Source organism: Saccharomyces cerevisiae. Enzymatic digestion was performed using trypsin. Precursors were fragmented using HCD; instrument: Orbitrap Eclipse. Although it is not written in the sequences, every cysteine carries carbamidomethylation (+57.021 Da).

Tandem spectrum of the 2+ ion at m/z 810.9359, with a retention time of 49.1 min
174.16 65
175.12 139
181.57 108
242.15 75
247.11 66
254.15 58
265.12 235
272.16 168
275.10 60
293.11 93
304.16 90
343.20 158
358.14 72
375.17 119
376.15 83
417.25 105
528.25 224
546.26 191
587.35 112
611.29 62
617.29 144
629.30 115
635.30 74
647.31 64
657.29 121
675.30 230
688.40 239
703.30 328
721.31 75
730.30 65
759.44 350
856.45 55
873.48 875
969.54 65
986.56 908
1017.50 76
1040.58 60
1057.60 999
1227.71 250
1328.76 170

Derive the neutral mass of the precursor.
First m/z − 1.00728, then × 2: 1619.857 Da.

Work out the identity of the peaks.
175.12 (y1 +R), 304.16 (y2 +E), 417.25 (y3 +L), 587.35 (y4 +K[Acetyl]), 688.40 (y5 +T), 759.44 (y6 +A), 873.48 (y7 +N), 986.56 (y8 +L), 1057.60 (y9 +A), 1227.71 (y10 +K[Acetyl]), 1328.76 (y11 +T), 293.11 (b2 +EY), 635.30 (b5 +TK[Acetyl]A), 856.45 (y7-NH3), 969.54 (y8-NH3), 1040.58 (y9-NH3), 275.10 (b2-H2O), 376.15 (b3-H2O), 546.26 (b4-H2O), 617.29 (b5-H2O), 1017.50 (b9-NH3), 265.12 (a2), 242.15 (internal-K[Acetyl]A), 254.15 (internal-TK[Acetyl]-H2O), 272.16 (internal-TK[Acetyl]), 343.20 (internal-TK[Acetyl]A)

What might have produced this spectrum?
EYTK[Acetyl]ALNATK[Acetyl]LER
P(correct): 90%

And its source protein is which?
Protein SOF1 (SOF1, P33750), residues 40 to 52.

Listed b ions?
b2 and b5.

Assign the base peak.
m/z 1057.60 is identified as y9, representing the last 9 residues (ALNATKLER), charge 1+.

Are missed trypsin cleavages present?
No site was missed.